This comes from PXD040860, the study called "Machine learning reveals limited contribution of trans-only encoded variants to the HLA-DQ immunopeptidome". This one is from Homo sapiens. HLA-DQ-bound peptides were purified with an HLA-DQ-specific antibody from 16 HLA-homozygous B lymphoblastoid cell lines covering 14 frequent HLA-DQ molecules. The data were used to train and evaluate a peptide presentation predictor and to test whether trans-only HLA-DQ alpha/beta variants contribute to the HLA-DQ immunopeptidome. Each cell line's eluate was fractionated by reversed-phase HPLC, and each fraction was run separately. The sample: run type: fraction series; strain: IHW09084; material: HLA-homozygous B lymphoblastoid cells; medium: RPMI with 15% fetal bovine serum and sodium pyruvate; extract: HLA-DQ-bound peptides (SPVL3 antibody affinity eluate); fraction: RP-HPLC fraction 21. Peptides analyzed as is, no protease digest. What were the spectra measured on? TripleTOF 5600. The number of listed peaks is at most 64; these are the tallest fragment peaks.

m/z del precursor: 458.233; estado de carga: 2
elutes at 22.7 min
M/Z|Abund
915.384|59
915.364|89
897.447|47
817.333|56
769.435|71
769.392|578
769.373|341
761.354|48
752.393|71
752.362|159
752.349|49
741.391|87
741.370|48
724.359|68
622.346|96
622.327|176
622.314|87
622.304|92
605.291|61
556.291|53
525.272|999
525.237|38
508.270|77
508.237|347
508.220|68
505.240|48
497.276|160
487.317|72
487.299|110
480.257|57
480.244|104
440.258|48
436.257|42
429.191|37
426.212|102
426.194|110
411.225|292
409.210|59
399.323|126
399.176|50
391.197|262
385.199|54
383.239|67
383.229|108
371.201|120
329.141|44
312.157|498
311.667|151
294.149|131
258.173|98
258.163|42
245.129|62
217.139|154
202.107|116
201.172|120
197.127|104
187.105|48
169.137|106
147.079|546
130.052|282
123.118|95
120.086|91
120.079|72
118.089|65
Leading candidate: PVDVNPFQ (0.99)
Mods: none; Elemental formula: C42H62N10O13; Matched intensity: 56%; Organism: Homo sapiens
Labelled peaks: immonium F (120.079), y1-NH3 (130.052), y1 (147.079), b2 (197.127), internal PF (245.129), y2 (294.149), b3 (312.157), a4 (383.229), y3 (391.197), b4 (411.225), a5 (497.276), y4 (505.240), b5-NH3 (508.237), b5 (525.272), b6-NH3 (605.291), b6 (622.314), a7 (741.391), b7-NH3 (752.362), b7 (769.392)